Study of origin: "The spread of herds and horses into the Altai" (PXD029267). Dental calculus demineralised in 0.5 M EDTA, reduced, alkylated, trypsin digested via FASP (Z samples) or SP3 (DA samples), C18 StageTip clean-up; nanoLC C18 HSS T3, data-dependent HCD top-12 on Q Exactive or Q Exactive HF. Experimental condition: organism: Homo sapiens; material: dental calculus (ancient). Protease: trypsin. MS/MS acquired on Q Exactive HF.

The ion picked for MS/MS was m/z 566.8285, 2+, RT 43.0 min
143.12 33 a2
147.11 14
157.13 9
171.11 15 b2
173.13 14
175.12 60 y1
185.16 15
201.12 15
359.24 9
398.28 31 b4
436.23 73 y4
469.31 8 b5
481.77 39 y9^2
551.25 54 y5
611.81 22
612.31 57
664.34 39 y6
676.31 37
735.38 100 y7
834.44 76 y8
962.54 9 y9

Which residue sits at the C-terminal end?
R, that is, arginine.

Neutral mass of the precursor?
Multiplying (m/z − 1.00728) by 2 gives a neutral mass of 1131.642 Da.

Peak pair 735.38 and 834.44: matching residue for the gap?
With a residue mass of 99.07, valine (V) matches the gap of 99.06.

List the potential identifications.
AVKVAIN(+0.98)GFGR, probability 99%

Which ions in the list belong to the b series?
b2, b4 and b5.

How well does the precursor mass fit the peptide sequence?
The m/z calculates to 566.8273, so the error is +2.1 ppm.

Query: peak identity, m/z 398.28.
It is b4 at m/z 398.28: the first 4 residues (AVKV), charge 1+.

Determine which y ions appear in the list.
y1, y4, y5, y6, y7, y8 and y9.